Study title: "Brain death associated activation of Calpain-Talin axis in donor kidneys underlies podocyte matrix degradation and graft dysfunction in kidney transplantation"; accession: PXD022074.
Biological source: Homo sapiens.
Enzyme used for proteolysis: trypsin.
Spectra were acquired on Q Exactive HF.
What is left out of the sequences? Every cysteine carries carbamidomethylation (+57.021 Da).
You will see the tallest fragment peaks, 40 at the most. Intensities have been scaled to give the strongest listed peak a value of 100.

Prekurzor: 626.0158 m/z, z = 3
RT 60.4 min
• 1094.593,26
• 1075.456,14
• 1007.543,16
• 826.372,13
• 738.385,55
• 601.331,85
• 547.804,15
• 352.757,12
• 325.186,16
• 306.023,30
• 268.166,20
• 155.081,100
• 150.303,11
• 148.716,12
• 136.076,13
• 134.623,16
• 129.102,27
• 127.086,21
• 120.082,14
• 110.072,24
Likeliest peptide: (+26)-AGLGSGLSLSGLVHPELSR (40%)
Assignments: [(155.081, "b(2)"), (601.331, "y(5)"), (738.385, "y(6)"), (1094.593, "y(10)"), (110.072, "Imm-H"), (127.086, "a(2)"), (268.166, "b(3)"), (325.186, "b(4)"), (547.804, "y(10)^2")]